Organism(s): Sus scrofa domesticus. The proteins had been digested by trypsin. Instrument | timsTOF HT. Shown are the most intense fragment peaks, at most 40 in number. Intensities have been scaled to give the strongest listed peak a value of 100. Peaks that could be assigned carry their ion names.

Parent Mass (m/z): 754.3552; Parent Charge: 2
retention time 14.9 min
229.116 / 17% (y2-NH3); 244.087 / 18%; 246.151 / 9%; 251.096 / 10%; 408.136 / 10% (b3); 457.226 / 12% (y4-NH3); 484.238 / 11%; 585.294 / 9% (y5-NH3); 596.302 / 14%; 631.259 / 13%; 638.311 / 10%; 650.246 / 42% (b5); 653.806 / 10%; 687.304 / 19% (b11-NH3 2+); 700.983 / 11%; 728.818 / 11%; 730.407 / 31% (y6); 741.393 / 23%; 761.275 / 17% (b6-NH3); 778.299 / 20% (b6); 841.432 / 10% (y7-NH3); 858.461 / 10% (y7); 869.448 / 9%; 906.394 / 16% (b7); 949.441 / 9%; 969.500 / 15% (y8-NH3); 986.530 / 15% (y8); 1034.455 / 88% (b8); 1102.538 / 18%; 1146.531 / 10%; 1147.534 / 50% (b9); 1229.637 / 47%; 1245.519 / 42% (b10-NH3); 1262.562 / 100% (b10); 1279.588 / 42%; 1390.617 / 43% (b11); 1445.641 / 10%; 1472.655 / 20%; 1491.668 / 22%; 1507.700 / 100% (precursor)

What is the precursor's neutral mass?
Applying (m/z − 1.00728) × 2 yields 1506.696 Da.

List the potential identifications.
DYENQQKQLDQV [99%]

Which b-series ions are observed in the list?
b3, b5, b6, b7, b8, b9, b10 and b11.

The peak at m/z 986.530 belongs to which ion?
Peak at m/z 986.530, assigned y8: the last 8 residues (QQKQLDQV), charge 1+.

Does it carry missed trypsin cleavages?
1 altogether: after K7.

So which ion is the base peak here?
What appears at m/z 1262.562 is b10, namely the first 10 residues (DYENQQKQLD), charge 1+.